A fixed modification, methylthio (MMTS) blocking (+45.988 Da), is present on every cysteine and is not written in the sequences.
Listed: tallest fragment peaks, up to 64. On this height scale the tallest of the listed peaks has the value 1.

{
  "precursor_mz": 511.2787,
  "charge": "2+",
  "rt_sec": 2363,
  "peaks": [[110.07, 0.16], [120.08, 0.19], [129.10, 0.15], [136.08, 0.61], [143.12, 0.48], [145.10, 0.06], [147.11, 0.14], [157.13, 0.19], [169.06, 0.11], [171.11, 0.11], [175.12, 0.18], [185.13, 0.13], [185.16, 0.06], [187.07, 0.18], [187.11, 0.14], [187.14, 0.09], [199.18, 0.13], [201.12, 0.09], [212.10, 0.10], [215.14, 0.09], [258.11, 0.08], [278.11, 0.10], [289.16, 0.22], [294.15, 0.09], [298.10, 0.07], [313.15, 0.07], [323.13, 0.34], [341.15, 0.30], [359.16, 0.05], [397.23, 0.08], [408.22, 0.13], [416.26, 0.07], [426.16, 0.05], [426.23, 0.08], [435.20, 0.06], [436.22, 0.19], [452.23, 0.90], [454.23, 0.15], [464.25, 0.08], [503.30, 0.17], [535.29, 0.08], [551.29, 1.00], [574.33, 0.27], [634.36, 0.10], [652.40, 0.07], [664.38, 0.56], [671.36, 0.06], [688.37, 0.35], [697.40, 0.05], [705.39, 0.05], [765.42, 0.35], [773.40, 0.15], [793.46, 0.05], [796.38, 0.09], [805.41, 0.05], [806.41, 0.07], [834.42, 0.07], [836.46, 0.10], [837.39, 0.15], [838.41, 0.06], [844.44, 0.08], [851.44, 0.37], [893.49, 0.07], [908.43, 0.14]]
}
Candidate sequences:
1) GIYNASLQR, probability 0.99
Modified residues: none; Monoisotopic mass: 1020.5352 Da; Share of listed intensity explained: 23%; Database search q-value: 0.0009; Observed mass: 1020.543 Da; Stretches of unproven order: G1-I2, L7-Q8
Fragment ions:
* 175.12 = y1+
* 416.26 = y3+
* 503.30 = y4+
* 574.33 = y5+
* 688.37 = y6+
* 851.44 = y7+
* 171.11 = b2+
* 143.12 = a2+
* 136.08 = imm. Y
Probable co-eluting peptide: EGATLVYGGR (2+), giving b2+ 187.07, b3+ 258.11, y3+ 289.16, b4+ 359.16, y4+ 452.23, y5+ 551.29, y6+ 664.38, y7+ 765.42, y8+ 836.46

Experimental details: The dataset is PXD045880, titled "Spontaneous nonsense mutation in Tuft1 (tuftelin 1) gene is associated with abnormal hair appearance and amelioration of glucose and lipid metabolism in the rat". Sample species: Rattus norvegicus. Sample details: strain: BXH6 recombinant inbred; material: liver; genotype: Tuft1 nonsense mutant. Peptides were produced with trypsin as the protease. Note that the data were acquired on Orbitrap Exploris 480 with HCD fragmentation.